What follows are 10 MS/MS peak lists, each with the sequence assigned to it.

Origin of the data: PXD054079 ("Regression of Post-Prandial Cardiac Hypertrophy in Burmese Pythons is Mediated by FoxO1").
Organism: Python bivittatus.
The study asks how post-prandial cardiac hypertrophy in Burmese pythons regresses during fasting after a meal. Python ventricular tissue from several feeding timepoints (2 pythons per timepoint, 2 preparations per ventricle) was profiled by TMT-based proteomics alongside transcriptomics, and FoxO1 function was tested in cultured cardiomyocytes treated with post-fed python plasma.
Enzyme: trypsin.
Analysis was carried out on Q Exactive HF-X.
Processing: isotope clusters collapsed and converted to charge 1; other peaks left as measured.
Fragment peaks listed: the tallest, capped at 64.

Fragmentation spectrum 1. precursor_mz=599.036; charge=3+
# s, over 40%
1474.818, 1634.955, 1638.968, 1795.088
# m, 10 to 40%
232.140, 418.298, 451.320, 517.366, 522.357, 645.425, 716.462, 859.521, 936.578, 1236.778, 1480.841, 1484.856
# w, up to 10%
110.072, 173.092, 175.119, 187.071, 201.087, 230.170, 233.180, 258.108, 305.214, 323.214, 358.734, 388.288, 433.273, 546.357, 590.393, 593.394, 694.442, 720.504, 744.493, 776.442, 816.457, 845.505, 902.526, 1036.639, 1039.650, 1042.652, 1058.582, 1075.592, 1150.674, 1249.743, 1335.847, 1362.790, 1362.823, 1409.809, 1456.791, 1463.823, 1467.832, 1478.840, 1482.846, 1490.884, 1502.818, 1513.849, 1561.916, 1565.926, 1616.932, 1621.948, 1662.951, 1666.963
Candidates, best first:
1. [TMTpro]-QIVVDSEIRK[TMTpro] (probable, 90%)
Assignments: 305.21 is cleaved tag | 433.27 is b1 | 451.32 is y1 | 546.36 is b2 | 590.39 is y2-NH3 | 645.43 is b3 | 720.50 is y3 | 744.49 is b4 | 859.52 is b5 | 936.58 is y5 | 1075.59 is b7 | 1150.67 is y7 | 1249.74 is y8 | 1362.82 is y9 | 1795.09 is prec

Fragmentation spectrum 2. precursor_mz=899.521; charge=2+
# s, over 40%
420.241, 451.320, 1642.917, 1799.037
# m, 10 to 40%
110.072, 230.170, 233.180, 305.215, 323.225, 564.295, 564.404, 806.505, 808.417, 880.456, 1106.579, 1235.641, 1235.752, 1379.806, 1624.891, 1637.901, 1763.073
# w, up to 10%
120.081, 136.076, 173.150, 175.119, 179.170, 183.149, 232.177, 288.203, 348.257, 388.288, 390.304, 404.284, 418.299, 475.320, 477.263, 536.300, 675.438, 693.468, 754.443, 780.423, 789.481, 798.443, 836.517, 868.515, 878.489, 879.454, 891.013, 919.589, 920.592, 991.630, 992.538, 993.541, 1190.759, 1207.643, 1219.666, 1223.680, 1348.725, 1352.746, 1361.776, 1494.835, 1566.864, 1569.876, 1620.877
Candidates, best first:
1. [TMTpro]-DGSPFALNQLK[TMTpro] (confident, 99%)
Assignments: 120.08 is imm(F) | 305.22 is cleaved tag | 420.24 is b1 | 451.32 is y1 | 477.26 is b2 | 536.30 is a3 | 564.30 is b3 | 564.40 is y2 | 675.44 is y3-NH3 | 780.42 is a5 | 789.48 is y4-NH3 | 806.51 is y4 | 808.42 is b5 | 879.45 is b6 | 891.01 is prec-NH3^2 | 919.59 is y5 | 992.54 is b7 | 1106.58 is b8 | 1361.78 is y10-NH3

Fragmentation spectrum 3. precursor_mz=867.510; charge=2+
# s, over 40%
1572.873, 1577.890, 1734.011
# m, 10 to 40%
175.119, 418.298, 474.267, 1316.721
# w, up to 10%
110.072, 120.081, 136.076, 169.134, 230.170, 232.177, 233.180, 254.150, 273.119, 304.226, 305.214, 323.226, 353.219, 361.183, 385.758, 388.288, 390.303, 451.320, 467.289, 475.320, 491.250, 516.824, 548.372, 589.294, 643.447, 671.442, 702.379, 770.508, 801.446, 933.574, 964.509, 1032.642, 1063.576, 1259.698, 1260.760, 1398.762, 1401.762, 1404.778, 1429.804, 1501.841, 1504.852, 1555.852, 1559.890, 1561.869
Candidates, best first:
1. [TMTpro]-LGPVVYVLDLADR (confident, 99%)
Assignments: 136.08 is imm(Y) | 175.12 is y1 | 254.15 is internal-GPV | 273.12 is y2-NH3 | 305.21 is cleaved tag | 353.22 is internal-GPVV | 361.18 is y3 | 390.30 is a1 | 418.30 is b1 | 474.27 is y4 | 475.32 is b2 | 491.25 is internal-YVLD | 589.29 is y5 | 643.45 is a4 | 671.44 is b4 | 702.38 is y6 | 770.51 is b5 | 801.45 is y7 | 933.57 is b6 | 964.51 is y8 | 1032.64 is b7 | 1063.58 is y9 | 1259.70 is y11 | 1260.76 is b9 | 1316.72 is y12 | 1559.89 is b12 | 1734.01 is prec

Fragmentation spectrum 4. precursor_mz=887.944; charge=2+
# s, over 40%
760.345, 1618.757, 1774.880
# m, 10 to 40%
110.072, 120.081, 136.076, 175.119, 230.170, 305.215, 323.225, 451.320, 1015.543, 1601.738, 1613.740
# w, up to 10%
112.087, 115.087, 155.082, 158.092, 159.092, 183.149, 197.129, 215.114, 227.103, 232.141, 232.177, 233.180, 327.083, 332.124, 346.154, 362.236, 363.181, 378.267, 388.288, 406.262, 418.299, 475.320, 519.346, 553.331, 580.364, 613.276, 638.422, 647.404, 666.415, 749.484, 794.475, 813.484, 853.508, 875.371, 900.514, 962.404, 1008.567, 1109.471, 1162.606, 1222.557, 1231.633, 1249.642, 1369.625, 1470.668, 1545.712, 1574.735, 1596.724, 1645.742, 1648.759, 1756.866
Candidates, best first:
1. [TMTpro]-TFIFSDFSYMGR (confident, 99%)
Assignments: 112.09 is imm(R-NH3) | 120.08 is imm(F) | 136.08 is imm(Y) | 158.09 is y1-NH3 | 175.12 is y1 | 215.11 is y2-NH3 | 232.14 is y2 | 305.22 is cleaved tag | 346.15 is y3-NH3 | 363.18 is y3 | 378.27 is a1 | 406.26 is b1 | 553.33 is b2 | 613.28 is y5 | 638.42 is a3 | 666.42 is b3 | 760.35 is y6 | 813.48 is b4 | 875.37 is y7 | 900.51 is b5 | 962.40 is y8 | 1015.54 is b6 | 1109.47 is y9 | 1162.61 is b7 | 1222.56 is y10 | 1231.63 is b8-H2O | 1249.64 is b8 | 1369.63 is y11 | 1774.88 is prec

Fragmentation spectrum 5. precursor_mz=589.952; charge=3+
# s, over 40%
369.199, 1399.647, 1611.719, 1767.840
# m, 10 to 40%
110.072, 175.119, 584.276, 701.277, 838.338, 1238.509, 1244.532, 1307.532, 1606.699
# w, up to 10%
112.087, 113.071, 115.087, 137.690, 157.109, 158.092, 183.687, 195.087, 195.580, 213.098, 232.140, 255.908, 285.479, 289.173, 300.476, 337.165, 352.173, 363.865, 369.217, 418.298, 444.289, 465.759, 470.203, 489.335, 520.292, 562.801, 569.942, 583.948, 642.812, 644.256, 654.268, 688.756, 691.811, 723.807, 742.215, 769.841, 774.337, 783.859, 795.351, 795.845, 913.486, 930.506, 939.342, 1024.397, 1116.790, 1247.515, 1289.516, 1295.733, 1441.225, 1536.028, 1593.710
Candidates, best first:
1. [TMTpro]-RPWGEHGC[Carbamidomethyl]DHGR (confident, 99%)
Assignments: 110.07 is imm(H) | 112.09 is imm(R-NH3) | 157.11 is y1-H2O | 158.09 is y1-NH3 | 175.12 is y1 | 195.09 is internal-HG | 232.14 is y2 | 352.17 is y3-NH3 | 369.20 is y3 | 465.76 is b5^2 | 470.20 is internal-PWGE | 562.80 is b7^2 | 583.95 is prec-H2O^3 | 584.28 is prec-NH3^3 | 642.81 is b8^2 | 644.26 is y5 | 654.27 is y11^2 | 691.81 is b9-NH3^2 | 701.28 is y6 | 838.34 is y7 | 913.49 is b5-NH3 | 930.51 is b5 | 1024.40 is y9 | 1289.52 is y11-H2O | 1307.53 is y11 | 1399.65 is b9 | 1593.71 is b11 | 1767.84 is prec

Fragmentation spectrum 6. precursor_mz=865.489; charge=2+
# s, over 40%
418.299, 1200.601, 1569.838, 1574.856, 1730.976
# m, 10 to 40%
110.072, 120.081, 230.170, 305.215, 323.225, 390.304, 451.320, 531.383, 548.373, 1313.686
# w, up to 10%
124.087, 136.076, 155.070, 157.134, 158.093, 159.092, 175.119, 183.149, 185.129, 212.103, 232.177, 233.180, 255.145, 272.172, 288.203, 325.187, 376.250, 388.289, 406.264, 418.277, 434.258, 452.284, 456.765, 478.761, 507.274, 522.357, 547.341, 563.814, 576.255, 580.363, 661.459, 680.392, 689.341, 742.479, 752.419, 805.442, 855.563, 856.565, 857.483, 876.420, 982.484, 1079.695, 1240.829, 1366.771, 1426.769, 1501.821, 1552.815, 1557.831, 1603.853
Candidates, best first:
1. [TMTpro]-ILPNLWLGSC[Carbamidomethyl]PR (confident, 99%)
Assignments: 158.09 is y1-NH3 | 159.09 is imm(W) | 175.12 is y1 | 255.15 is y2-NH3 | 272.17 is y2 | 305.22 is cleaved tag | 390.30 is a1 | 418.30 is b1 | 531.38 is b2 | 576.26 is y5 | 689.34 is y6 | 742.48 is b4 | 855.56 is b5

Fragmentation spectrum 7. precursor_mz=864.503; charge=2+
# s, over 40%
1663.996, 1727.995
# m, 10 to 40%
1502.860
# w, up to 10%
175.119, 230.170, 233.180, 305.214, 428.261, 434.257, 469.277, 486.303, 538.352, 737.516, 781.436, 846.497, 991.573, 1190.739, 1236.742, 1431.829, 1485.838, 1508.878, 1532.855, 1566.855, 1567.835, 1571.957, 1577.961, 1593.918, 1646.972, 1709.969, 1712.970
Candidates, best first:
1. [TMTpro]-EK[TMTpro]LQEM[Oxidation]GLR (probable, 90%)
Assignments: 175.12 is y1 | 305.21 is cleaved tag | 428.26 is y4-CH4SO | 434.26 is b1 | 1236.74 is b5 | 1728.00 is prec

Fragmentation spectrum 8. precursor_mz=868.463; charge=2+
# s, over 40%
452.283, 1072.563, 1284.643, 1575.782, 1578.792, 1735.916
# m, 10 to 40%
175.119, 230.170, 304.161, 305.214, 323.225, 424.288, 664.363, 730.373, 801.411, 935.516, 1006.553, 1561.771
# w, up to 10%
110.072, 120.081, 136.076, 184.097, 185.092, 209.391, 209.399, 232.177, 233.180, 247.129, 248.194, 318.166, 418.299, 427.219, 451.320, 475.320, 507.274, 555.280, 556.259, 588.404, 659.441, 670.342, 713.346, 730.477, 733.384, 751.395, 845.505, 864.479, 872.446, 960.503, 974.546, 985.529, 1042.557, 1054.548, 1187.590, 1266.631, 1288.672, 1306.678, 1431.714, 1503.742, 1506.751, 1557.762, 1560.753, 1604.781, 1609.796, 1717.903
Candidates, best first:
1. [TMTpro]-FPDSLAAPSLEER (confident, 99%)
Assignments: 120.08 is imm(F) | 175.12 is y1 | 185.09 is internal-PS | 304.16 is y2 | 305.21 is cleaved tag | 424.29 is a1 | 427.22 is internal-PSLE | 452.28 is b1 | 555.28 is internal-PDSLAA | 556.26 is internal-PSLEE | 664.36 is b3 | 713.35 is y6-NH3 | 730.37 is y6 | 733.38 is b4-H2O | 751.40 is b4 | 801.41 is y7 | 864.48 is b5 | 872.45 is y8 | 935.52 is b6 | 985.53 is y9 | 1006.55 is b7 | 1054.55 is y10-H2O | 1072.56 is y10 | 1187.59 is y11 | 1266.63 is y12-H2O | 1284.64 is y12 | 1735.92 is prec

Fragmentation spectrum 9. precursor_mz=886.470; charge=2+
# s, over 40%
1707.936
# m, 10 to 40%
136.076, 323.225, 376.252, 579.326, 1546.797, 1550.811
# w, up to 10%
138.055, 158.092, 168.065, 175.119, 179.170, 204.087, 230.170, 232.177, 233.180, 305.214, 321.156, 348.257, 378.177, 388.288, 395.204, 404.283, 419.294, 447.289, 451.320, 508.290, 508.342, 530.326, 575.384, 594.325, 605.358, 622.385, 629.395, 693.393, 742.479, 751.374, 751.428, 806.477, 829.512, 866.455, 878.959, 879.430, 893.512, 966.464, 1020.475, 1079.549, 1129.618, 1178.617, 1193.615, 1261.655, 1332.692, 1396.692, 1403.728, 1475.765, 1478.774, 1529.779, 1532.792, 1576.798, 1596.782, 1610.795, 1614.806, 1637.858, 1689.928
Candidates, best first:
1. [TMTpro]-AAM[Oxidation]VLSGAGDALGYR (confident, 99%)
Assignments: 136.08 is imm(Y) | 158.09 is y1-NH3 | 175.12 is y1 | 305.21 is cleaved tag | 321.16 is y2-NH3 | 348.26 is a1 | 376.25 is b1 | 378.18 is y3-NH3 | 395.20 is y3 | 419.29 is a2 | 447.29 is b2 | 508.29 is y4 | 530.33 is b3-CH4SO | 579.33 is y5 | 594.33 is b3 | 629.40 is b4-CH4SO | 693.39 is b4 | 742.48 is b5-CH4SO | 751.37 is y7 | 806.48 is b5 | 829.51 is b6-CH4SO | 879.43 is y9 | 893.51 is b6 | 966.46 is y10 | 1079.55 is y11 | 1129.62 is b10-CH4SO | 1178.62 is y12 | 1193.62 is b10 | 1261.66 is y13-CH4SO | 1332.69 is y14-CH4SO | 1396.69 is y14

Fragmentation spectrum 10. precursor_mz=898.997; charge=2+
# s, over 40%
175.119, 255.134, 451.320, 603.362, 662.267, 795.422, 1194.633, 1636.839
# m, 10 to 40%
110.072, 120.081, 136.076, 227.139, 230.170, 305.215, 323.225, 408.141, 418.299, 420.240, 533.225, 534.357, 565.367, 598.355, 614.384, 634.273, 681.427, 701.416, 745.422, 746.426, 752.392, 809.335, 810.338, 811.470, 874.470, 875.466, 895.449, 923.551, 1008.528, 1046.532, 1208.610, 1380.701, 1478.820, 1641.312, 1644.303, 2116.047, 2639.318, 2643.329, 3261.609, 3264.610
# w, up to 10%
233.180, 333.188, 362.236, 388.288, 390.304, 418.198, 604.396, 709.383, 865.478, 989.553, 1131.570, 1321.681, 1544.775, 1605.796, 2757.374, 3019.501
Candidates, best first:
1. [TMTpro]-IFSALENDPLFAR (probable, 90%)
Assignments: 120.08 is imm(F) | 175.12 is y1 | 305.22 is cleaved tag | 390.30 is a1 | 418.30 is b1 | 565.37 is b2 | 603.36 is y5 | 1194.63 is b8